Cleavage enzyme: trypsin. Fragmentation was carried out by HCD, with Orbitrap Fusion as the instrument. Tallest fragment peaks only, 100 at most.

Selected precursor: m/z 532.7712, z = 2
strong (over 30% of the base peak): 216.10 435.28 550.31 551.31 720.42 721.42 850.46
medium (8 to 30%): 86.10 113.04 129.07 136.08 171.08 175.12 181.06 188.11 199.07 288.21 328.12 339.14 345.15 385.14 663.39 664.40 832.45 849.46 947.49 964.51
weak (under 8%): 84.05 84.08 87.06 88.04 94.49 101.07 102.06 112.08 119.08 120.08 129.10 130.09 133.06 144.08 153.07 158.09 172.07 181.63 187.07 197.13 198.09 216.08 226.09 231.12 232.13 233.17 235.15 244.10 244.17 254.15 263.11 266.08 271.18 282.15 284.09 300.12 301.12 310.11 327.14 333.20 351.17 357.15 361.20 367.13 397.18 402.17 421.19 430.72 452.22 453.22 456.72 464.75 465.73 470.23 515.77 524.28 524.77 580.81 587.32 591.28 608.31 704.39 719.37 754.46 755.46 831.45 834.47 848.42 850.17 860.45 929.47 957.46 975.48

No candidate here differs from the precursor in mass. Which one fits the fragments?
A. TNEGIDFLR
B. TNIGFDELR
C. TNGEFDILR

Candidate A: TNEGIDFLR. Matches among the b and y ions: 10 for A, 4 for B and 6 for C.

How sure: very high
Fragment ions:
immonium E-H2O: 84.05
immonium L/I: 86.10
immonium N: 87.06
immonium D: 88.04
immonium E: 102.06
immonium F: 120.08
y1-NH3: 158.09
y1: 175.12
a2: 188.11
b2-H2O: 198.09
b2-NH3: 199.07
b2: 216.10
y2-NH3: 271.18
y2: 288.21
int NEG: 301.12
b3-H2O: 327.14
b3-NH3: 328.12
b3: 345.15
b4-NH3: 385.14
b4: 402.17
y3: 435.28
y4: 550.31
y5: 663.39
y6: 720.42
y7-H2O: 831.45
y7: 849.46